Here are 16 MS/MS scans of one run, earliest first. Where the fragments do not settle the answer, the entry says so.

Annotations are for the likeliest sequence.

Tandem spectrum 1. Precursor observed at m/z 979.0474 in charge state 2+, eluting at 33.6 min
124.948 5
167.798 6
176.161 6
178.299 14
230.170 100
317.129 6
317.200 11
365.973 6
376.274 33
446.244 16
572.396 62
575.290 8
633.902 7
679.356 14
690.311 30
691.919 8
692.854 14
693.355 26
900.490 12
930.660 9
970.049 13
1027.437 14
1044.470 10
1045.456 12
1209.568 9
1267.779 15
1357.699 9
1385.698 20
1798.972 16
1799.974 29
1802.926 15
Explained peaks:
230.170  cleaved tag
317.200  b1
376.274  y1
446.244  b2
572.396  y3
575.290  b3
633.902  y7++
690.311  b4
692.854  b8++
693.355  b8++ isotope
970.049  precursor-NH3++
1027.437  b7
Ranked matches:
* (+229.16)-SEEDSSYK(+229.16)PVK(+229.16) isolated at M+1 (very high)
Calculated monoisotopic mass: 1955.0820 Da | Bonds covered: 7 of 10 | Precursor neutral mass: 1956.080 Da (M+1 peak)

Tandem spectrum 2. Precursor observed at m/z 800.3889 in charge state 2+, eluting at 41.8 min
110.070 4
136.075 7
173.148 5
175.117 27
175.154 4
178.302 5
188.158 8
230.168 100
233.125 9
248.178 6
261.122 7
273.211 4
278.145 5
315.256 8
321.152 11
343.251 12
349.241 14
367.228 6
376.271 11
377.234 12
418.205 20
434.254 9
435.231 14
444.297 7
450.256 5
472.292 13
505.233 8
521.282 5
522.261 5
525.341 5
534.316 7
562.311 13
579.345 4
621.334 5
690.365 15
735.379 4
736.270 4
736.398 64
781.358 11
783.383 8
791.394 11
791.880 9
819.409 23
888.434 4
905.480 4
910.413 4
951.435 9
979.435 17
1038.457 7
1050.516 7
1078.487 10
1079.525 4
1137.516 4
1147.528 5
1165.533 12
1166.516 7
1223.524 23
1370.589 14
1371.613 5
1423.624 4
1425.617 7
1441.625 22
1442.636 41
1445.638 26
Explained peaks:
136.075  imm Y
175.117  y1
230.168  cleaved tag
321.152  y2-NH3
349.241  a1
377.234  b1
418.205  y3-NH3
434.254  b2
435.231  y3
505.233  y4-NH3
522.261  y4
534.316  a3
562.311  b3
621.334  y5
690.365  b4
781.358  y6
791.880  precursor-NH3++
819.409  b5
910.413  y7
979.435  b6
1038.457  y8
1050.516  a7
1078.487  b7
1147.528  b8-H2O
1165.533  b8
1166.516  y9
1223.524  y10
Ranked matches:
* (+229.16)-FGQQEC(+57.02)VSPYR (very high)
Calculated monoisotopic mass: 1598.7714 Da | Bonds covered: 9 of 10 | Precursor neutral mass: 1598.763 Da | Peptide ends: one end was not made by the enzyme

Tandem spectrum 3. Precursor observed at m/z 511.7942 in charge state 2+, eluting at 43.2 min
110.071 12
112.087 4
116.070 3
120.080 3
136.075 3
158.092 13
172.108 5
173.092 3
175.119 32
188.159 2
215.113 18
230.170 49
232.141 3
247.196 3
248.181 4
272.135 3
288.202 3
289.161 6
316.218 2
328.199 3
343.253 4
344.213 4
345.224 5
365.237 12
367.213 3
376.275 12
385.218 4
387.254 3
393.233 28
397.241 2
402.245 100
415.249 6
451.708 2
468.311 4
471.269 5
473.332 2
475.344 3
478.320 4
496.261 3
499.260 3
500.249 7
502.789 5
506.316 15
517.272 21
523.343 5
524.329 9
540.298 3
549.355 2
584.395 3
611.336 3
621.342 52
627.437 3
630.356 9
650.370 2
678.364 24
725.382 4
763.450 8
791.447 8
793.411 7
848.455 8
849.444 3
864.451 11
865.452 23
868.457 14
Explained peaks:
112.087  imm R-NH3
136.075  imm Y
158.092  y1-NH3
175.119  y1
215.113  y2-NH3
230.170  cleaved tag
232.141  y2
328.199  y3-NH3
345.224  y3
365.237  a1
385.218  y4-NH3
393.233  b1
402.245  y4
478.320  a2
500.249  y5-NH3
502.789  precursor-H2O++
506.316  b2
517.272  y5
621.342  b3
630.356  y6
650.370  a4
678.364  b4
763.450  a5
791.447  b5
Ranked matches:
* (+229.16)-YLN(+0.98)GLGR (very high)
Calculated monoisotopic mass: 1021.5759 Da | Bonds covered: 6 of 6 | Precursor neutral mass: 1021.574 Da

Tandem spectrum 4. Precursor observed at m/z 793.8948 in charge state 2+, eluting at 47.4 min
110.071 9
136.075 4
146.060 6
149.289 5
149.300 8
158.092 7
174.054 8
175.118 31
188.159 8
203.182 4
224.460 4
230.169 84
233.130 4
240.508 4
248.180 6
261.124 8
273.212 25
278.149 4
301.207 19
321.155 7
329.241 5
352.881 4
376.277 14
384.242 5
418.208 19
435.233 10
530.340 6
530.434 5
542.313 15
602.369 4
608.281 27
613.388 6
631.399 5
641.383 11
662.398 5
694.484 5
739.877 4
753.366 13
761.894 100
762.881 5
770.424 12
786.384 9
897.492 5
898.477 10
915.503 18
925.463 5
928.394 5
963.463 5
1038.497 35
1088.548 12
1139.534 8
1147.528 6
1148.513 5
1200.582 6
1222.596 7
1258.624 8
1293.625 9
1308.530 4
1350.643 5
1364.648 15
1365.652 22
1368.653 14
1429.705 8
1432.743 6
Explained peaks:
136.075  imm Y
158.092  y1-NH3
175.118  y1
230.169  cleaved tag
273.212  a1
301.207  b1
321.155  y2-NH3
384.242  b2-CH4SO
418.208  y3-NH3
435.233  y3
542.313  b4-CH4SO
608.281  y4-NH3
641.383  b5-CH4SO
753.366  y5
761.894  precursor-CH4SO++
770.424  b6-CH4SO
898.477  b7-CH4SO
963.463  y7-H2O
1038.497  y8
1088.548  b8-CH4SO
Ranked matches:
* (+229.16)-AM(+15.99)TGVEQW(+3.99)PYR (high)
Calculated monoisotopic mass: 1585.7762 Da | Bonds covered: 5 of 10 | Precursor neutral mass: 1585.775 Da

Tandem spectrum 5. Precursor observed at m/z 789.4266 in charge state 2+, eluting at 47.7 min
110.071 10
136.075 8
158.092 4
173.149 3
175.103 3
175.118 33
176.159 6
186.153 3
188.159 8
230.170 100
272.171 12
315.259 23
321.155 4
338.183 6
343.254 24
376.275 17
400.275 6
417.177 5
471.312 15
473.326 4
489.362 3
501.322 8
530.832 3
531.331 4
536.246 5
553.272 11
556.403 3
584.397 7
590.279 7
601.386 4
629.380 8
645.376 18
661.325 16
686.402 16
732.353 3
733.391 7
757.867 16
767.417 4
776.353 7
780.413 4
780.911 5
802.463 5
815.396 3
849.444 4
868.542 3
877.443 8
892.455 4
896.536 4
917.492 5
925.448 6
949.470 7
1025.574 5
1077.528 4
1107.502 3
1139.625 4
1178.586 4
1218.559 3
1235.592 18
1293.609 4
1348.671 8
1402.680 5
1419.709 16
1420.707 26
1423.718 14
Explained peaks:
136.075  imm Y
158.092  y1-NH3
175.118  y1
230.170  cleaved tag
315.259  a1
321.155  y2-NH3
338.183  y2
343.254  b1
400.275  b2
473.326  a3
501.322  b3
536.246  y4-NH3
553.272  y4
601.386  a4
629.380  b4
686.402  b5
780.413  precursor-H2O++
780.911  precursor-NH3++
868.542  a7
892.455  y7
896.536  b7
949.470  y8
1025.574  b8
1077.528  y9
1139.625  b9
1178.586  y10
1235.592  y11
Ranked matches:
* (+229.16)-IGTQGPLENTYR (very high)
Calculated monoisotopic mass: 1576.8412 Da | Bonds covered: 10 of 11 | Precursor neutral mass: 1576.839 Da | Peptide ends: one end was not made by the enzyme

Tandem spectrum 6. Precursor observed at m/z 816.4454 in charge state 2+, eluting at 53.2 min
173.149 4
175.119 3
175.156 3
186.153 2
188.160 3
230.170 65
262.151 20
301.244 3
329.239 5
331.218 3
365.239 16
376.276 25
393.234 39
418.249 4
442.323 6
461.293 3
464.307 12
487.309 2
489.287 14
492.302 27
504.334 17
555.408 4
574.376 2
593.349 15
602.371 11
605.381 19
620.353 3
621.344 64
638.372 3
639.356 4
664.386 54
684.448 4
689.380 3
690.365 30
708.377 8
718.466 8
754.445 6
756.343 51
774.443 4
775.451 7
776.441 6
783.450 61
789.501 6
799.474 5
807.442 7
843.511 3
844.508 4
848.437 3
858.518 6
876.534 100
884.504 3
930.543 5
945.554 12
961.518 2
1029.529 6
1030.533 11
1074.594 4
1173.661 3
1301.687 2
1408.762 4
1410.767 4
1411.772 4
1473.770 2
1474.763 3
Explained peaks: nothing assigned
Ranked matches: no peptide assigned
Precursor neutral mass: 1630.876 Da

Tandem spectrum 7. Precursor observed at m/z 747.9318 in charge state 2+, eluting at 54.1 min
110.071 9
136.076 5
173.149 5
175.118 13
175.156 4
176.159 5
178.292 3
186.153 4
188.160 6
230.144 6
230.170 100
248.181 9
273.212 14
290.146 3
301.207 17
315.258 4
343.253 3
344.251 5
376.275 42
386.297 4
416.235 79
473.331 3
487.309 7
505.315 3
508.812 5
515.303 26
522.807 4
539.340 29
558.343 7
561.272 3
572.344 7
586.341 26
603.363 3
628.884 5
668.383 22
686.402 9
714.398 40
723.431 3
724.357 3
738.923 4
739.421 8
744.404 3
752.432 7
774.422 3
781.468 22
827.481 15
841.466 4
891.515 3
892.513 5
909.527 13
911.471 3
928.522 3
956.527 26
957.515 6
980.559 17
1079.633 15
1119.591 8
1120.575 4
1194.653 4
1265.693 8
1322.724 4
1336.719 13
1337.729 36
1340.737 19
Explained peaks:
136.076  imm Y
230.170  cleaved tag
273.212  a1
301.207  b1
376.275  y1
416.235  b2
487.309  a3
515.303  b3
539.340  y2
558.343  a4
586.341  b4
668.383  y3
686.402  a5
714.398  b5
738.923  precursor-H2O++
739.421  precursor-NH3++
781.468  y4
827.481  b6
891.515  y5-H2O
909.527  y5
956.527  b7
980.559  y6
1079.633  y7
1119.591  b8
1194.653  y8
Ranked matches:
* (+229.16)-ADVAQLEYK(+229.16) (very high)
Calculated monoisotopic mass: 1493.8495 Da | Bonds covered: 8 of 8 | Precursor neutral mass: 1493.849 Da | Peptide ends: one end was not made by the enzyme

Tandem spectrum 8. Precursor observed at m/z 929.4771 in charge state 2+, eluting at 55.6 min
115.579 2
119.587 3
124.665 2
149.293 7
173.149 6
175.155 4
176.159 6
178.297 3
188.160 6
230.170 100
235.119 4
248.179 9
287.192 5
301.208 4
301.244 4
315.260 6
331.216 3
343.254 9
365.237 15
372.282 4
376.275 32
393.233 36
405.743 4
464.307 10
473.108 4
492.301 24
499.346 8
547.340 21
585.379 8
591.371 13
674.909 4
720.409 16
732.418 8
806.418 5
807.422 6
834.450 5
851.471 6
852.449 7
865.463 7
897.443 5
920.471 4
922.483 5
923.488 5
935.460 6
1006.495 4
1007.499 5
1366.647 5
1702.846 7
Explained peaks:
230.170  cleaved tag
365.237  a1
376.275  y1
393.233  b1
464.307  a2
492.301  b2
547.340  y3
591.371  b3
720.409  b4
806.418  y6
807.422  y6 isotope
920.471  precursor-NH3++
922.483  b6
923.488  b6 isotope
935.460  y7
1006.495  y8
1007.499  y8 isotope
Ranked matches:
* (+229.16)-YVVEMAEGSN(+0.98)GNK(+229.16) isolated at M+1 (high)
Calculated monoisotopic mass: 1855.9392 Da | Bonds covered: 9 of 12 | Precursor neutral mass: 1856.940 Da (M+1 peak)

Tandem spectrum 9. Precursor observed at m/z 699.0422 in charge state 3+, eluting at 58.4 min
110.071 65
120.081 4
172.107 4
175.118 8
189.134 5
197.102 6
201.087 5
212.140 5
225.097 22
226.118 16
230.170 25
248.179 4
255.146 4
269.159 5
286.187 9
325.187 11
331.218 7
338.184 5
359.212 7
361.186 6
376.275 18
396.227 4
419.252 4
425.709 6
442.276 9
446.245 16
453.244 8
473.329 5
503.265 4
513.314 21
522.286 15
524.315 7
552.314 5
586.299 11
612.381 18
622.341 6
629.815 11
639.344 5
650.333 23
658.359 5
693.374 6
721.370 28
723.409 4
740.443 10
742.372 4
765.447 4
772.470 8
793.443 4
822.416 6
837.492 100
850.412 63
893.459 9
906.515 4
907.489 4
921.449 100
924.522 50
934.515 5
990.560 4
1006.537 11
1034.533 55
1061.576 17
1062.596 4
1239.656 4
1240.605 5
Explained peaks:
110.071  imm H
120.081  imm F
172.107  y1-NH3
189.134  y1
197.102  internal HS-CO
201.087  internal AE
225.097  internal HS
226.118  internal PQ
230.170  cleaved tag
269.159  y2-NH3
286.187  y2
325.187  internal PQV
331.218  b1
419.252  y8++
442.276  y4
446.245  b2
453.244  internal PQVAG
503.265  b3
513.314  y5
522.286  y10-H2O++
552.314  internal PQVAGV
586.299  b9++
612.381  y6
622.341  a4
629.815  b10++
650.333  b4
693.374  a5
721.370  b5
740.443  y7
742.372  b12++
822.416  a6
837.492  y8
850.412  b6
893.459  a7
906.515  y9-H2O
907.489  y9-NH3
921.449  b7
924.522  y9
1006.537  a8
1034.533  b8
1061.576  y10
1240.605  b10-H2O
Ranked matches:
* (+229.16)-TDGFAEAIHSPQVAGVPR(+14.02) (high)
Calculated monoisotopic mass: 2094.1061 Da | Bonds covered: 16 of 17 | Precursor neutral mass: 2094.105 Da

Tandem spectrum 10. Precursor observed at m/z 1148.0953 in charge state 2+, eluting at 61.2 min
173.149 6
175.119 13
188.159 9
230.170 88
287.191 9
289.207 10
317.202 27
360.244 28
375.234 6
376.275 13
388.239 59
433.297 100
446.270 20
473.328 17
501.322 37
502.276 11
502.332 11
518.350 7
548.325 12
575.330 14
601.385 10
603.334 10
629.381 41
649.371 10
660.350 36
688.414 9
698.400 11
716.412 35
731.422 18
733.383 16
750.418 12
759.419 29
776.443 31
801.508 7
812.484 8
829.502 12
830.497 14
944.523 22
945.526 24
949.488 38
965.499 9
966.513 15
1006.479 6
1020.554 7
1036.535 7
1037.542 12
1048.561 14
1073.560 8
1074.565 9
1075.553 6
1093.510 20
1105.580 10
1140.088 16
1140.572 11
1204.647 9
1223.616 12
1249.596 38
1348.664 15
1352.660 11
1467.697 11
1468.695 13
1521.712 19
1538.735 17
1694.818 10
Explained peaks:
230.170  cleaved tag
289.207  a1
317.202  b1
360.244  a2
376.275  y1
388.239  b2
433.297  y2
473.328  a3
501.322  b3
548.325  y3
601.385  a4
629.381  b4
649.371  y4
688.414  a5
698.400  b5-H2O
716.412  b5
750.418  y5
829.502  b6
944.523  b7
945.526  b7 isotope
965.499  y7
1073.560  b8
1074.565  b8 isotope
Ranked matches:
* (+229.16)-SALQSIN(+0.98)EWASQTTDGK(+229.16) (very high)
Calculated monoisotopic mass: 2294.1796 Da | Bonds covered: 14 of 16 | Precursor neutral mass: 2294.176 Da

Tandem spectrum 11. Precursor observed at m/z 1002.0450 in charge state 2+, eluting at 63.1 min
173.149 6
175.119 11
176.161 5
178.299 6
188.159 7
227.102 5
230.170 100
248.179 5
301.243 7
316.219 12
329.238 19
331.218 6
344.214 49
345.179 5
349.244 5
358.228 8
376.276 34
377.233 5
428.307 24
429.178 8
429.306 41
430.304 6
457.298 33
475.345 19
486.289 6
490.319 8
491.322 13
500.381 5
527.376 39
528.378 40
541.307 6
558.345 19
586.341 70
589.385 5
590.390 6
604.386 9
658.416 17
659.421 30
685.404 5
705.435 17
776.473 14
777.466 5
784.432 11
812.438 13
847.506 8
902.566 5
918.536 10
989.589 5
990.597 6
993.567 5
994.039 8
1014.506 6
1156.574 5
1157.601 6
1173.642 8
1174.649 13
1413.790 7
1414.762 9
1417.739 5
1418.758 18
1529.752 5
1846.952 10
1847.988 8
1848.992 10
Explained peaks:
227.102  internal EP
230.170  cleaved tag
316.219  a1
344.214  b1
376.276  y1
429.178  internal PEW(+15.99)
429.306  a2
457.298  b2
475.345  y2
486.289  y8-H2O++
558.345  a3
586.341  b3
604.386  y3
705.435  y4
776.473  y5
812.438  b5
847.506  y6
918.536  y7
989.589  y8
1014.506  b6
1156.574  b8
1173.642  y9-H2O
1174.649  y9-NH3
1417.739  y11
1529.752  y12-NH3
Ranked matches:
* (+229.16)-NLEPEW(+15.99)AAAATEVK(+229.16) (moderate)
Precursor neutral mass: 2002.075 Da

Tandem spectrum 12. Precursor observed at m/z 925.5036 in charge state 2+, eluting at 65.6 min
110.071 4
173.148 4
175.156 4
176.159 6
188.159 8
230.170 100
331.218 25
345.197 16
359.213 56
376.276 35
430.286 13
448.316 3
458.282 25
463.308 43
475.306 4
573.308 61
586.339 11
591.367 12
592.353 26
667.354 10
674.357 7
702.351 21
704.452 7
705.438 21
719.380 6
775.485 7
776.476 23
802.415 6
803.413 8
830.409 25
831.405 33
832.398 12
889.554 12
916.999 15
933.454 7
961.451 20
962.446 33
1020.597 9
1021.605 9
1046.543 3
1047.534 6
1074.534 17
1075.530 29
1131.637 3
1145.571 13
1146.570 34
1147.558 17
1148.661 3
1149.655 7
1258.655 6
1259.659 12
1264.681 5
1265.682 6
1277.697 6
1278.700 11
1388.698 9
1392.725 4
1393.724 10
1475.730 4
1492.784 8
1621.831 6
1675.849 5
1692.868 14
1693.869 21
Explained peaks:
230.170  cleaved tag
331.218  a1
359.213  b1
376.276  y1
430.286  a2
458.282  b2
463.308  y2
573.308  b3
592.353  y3
674.357  a4
702.351  b4
705.438  y4
776.476  y5
802.415  a5
830.409  b5
889.554  y6
933.454  a6
961.451  b6
1020.597  y7
1021.605  y7 isotope
1046.543  a7
1074.534  b7
1131.637  y8-NH3
1145.571  b8
1148.661  y8
1258.655  b9
1277.697  y9
1392.725  y10
Ranked matches:
* (+229.16)-EVDEQMLAIQ(+0.98)SK(+229.16) (very high)
Calculated monoisotopic mass: 1848.9909 Da | Bonds covered: 11 of 11 | Precursor neutral mass: 1848.993 Da

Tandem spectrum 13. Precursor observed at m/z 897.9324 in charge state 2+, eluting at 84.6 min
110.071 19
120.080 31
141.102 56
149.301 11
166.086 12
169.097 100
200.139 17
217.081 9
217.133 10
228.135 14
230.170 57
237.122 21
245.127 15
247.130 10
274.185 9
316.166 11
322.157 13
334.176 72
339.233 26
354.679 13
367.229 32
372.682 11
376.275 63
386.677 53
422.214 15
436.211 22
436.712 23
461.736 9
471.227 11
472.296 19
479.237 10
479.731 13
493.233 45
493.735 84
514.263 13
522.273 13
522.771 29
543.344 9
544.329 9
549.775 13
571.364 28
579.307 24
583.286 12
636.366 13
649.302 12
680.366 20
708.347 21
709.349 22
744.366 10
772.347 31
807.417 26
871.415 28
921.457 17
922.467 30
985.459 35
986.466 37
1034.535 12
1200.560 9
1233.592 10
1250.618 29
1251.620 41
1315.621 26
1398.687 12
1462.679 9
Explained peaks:
110.071  imm H
120.080  imm F
166.086  y1
230.170  cleaved tag
237.122  y2
316.166  y3-H2O
334.176  y3
339.233  a1
367.229  b1
493.233  b6++
514.263  b2
549.775  b7++
579.307  b3-CH4SO
649.302  b9-NH3++
708.347  b4-CH4SO
772.347  b4
807.417  b5-CH4SO
871.415  b5
921.457  b6-CH4SO
985.459  b6
986.466  b6 isotope
1250.618  b9-CH4SO
1251.620  b9-CH4SO isotope
Ranked matches:
* (+229.16)-HM(+15.99)EEVNLTDFPAF (very high)
Calculated monoisotopic mass: 1793.8497 Da | Bonds covered: 9 of 12 | Precursor neutral mass: 1793.850 Da | Peptide ends: one end was not made by the enzyme

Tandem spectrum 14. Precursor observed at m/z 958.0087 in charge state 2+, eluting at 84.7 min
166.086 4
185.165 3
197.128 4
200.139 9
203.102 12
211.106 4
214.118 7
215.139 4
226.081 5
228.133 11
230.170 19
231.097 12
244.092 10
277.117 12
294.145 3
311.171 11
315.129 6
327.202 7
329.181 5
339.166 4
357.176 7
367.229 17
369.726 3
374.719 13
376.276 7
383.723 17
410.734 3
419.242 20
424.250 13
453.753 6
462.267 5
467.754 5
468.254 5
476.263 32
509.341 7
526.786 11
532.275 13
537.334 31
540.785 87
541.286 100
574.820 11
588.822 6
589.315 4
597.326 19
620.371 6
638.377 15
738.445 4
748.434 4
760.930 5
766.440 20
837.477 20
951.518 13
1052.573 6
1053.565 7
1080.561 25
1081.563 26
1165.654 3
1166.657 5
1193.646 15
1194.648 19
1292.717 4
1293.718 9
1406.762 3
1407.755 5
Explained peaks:
166.086  y1
197.128  internal IT-H2O
200.139  internal NL-CO
203.102  internal TE-CO
214.118  internal VN
215.139  internal IT
226.081  internal NE-H2O
228.133  internal NL
230.170  cleaved tag
231.097  internal TE
244.092  internal NE
277.117  y2-H2O
311.171  internal NLT-H2O
315.129  internal ANE
327.202  internal LVN
329.181  internal NLT
339.166  internal NEL-H2O
357.176  internal NEL
367.229  b1
424.250  b2
467.754  b7-NH3++
468.254  b7-NH3++ isotope
476.263  b7++
509.341  a3
532.275  b8-NH3++
537.334  b3
540.785  b8++
541.286  b8++ isotope
597.326  b9++
620.371  b4-H2O
638.377  b4
738.445  a5
748.434  b5-H2O
766.440  b5
837.477  b6
951.518  b7
1052.573  a8
1080.561  b8
1081.563  b8 isotope
1165.654  a9
1193.646  b9
1194.648  b9 isotope
1292.717  b10
1406.762  b11
1407.755  b11 isotope
Ranked matches:
* (+229.16)-HGITQANELVNLTEF (very high)
Calculated monoisotopic mass: 1914.0050 Da | Bonds covered: 12 of 14 | Precursor neutral mass: 1914.003 Da | Peptide ends: one end was not made by the enzyme

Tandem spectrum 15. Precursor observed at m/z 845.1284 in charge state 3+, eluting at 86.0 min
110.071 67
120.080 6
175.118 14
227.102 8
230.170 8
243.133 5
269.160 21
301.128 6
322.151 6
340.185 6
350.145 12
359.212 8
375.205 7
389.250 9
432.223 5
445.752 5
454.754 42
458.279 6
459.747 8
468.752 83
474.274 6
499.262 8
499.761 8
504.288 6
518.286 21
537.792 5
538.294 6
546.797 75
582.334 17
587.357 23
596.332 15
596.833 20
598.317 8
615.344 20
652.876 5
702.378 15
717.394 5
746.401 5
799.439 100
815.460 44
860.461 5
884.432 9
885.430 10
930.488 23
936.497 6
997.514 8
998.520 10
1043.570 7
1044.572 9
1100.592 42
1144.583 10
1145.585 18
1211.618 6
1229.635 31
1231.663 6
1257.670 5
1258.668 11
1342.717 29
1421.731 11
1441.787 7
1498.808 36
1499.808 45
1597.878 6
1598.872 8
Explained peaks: nothing assigned
Ranked matches: none found
Precursor neutral mass: 2532.363 Da

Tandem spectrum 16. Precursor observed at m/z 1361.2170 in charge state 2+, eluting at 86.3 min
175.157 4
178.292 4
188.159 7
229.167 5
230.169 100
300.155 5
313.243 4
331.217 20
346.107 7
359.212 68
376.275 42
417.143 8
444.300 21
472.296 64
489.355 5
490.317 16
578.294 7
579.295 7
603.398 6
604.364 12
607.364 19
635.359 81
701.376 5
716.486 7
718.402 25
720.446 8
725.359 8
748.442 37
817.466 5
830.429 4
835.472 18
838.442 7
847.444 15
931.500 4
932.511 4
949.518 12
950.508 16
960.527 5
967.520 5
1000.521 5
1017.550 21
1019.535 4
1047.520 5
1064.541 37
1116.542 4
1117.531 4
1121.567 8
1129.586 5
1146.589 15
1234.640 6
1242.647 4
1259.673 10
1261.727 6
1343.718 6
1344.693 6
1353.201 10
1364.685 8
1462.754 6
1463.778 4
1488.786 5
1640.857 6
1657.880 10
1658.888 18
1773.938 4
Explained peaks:
230.169  cleaved tag
300.155  internal GIE
331.217  a1
359.212  b1
376.275  y1
444.300  a2
472.296  b2
490.317  y2
604.364  y3
607.364  a3
635.359  b3
701.376  y4-NH3
718.402  y4
720.446  a4
748.442  b4
817.466  b5-H2O
835.472  b5
847.444  y5
931.500  b6-H2O
932.511  b6-H2O isotope
949.518  b6
960.527  y6
1000.521  y7-NH3
1017.550  y7
1047.520  b7-NH3
1064.541  b7
1121.567  b8
1146.589  y8
1234.640  b9
1242.647  y9-NH3
1259.673  y9
1462.754  b11
1640.857  y13-NH3
1657.880  y13
1658.888  y13 isotope
Ranked matches:
* (+229.16)-ELYLSNN(+0.98)GIEVIEGLENNNK(+229.16) (very high)
Calculated monoisotopic mass: 2720.4274 Da | Bonds covered: 18 of 19 | Precursor neutral mass: 2720.419 Da

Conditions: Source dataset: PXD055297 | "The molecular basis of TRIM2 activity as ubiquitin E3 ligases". Organisms in this study: Homo sapiens and Mus musculus. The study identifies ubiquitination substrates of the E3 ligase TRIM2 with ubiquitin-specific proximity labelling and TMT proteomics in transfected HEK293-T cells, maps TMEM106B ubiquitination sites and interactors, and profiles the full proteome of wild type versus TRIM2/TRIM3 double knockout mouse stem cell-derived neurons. Conditions of this sample: method: TMT isobaric labelling, high pH reversed-phase fractionation, nanoLC-MS/MS DDA; fraction: fraction 10. Digestion enzyme: trypsin. Fragmentation method: HCD.